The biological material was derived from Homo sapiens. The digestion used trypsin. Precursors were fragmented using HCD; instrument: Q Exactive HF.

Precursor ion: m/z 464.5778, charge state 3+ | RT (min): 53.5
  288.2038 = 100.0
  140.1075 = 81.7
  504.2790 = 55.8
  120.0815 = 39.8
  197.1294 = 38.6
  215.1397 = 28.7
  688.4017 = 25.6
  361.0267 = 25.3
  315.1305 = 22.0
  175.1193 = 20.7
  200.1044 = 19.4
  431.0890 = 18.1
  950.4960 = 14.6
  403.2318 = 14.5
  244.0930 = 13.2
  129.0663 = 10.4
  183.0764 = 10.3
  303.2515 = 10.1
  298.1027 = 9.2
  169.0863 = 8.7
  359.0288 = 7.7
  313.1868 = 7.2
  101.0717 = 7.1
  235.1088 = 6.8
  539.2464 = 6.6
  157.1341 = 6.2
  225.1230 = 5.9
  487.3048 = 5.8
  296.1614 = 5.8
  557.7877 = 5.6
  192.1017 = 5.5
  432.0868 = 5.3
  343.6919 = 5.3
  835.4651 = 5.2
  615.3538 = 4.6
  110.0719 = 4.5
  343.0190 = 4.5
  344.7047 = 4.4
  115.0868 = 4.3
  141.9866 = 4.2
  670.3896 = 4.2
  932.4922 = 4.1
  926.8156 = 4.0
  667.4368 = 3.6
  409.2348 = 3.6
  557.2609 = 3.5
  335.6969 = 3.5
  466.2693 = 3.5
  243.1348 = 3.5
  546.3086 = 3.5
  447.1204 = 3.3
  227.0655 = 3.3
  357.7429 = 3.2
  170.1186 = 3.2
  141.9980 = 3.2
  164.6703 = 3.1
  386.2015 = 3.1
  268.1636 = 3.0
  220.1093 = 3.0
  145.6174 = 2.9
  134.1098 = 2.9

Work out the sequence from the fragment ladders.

The precursor appears at m/z 464.5778 with charge 3+; its neutral mass is 1390.712 Da.

y ladder as read from the C-terminus, with water plus a proton (19.018) as the base:
y1 175.1193: +156.1015 = R
y2 288.2038: +113.0845 = L/I
y3 403.2318: +115.0280 = D
y4 504.2790: +101.0472 = T
y? 688.4017: +184.1227 = a gap that fits A + L/I (order open)
y? 835.4651: +147.0634 = F
y? 950.4960: +115.0309 = D
End of the y ladder to MH+: 441.22 = a gap, left open

Series: b; read from: N-terminus; start: a proton (1.007):
b2 243.1348: +242.1275 = a gap that fits E + L/I, or K + N (order open)
b? 557.2609: +314.1261 = a gap that fits Q + W (order open)

Between the cleavages of b 243.1348 and y 950.4960, by the precursor mass: 199.10 = a gap that fits A + Q (order open)

Reading, N- to C-terminus: [gap 242.1275][gap 199.10]DF[gap 184.1227]TDLR (unresolved stretches are given as masses). Mass does not tell L from I, so L stands for either.

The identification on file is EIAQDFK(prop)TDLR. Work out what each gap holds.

The gap of 242.1275 is EI, calculated 242.127.
The gap of 199.10 is AQ, calculated 199.096.
The gap of 184.1227 is K(prop), calculated 184.121.
The peptide's calculated mass is 1390.709 Da.

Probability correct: 90%
Annotation: imm(Q) = 101.0717, imm(F) = 120.0815, y1 = 175.1193, internal-AQ = 200.1044, a2 = 215.1397, b2-H2O = 225.1230, b2 = 243.1348, internal-QD = 244.0930, y2 = 288.2038, b3-H2O = 296.1614, internal-IAQ = 313.1868, internal-AQD = 315.1305, y5-H2O 2+ = 335.6969, y5 2+ = 344.7047, y3-NH3 = 386.2015, y3 = 403.2318, y6-H2O 2+ = 409.2348, y4 = 504.2790, b5-H2O = 539.2464, b5 = 557.2609, y5-H2O = 670.3896, y5 = 688.4017, y6 = 835.4651, y7-H2O = 932.4922, y7 = 950.4960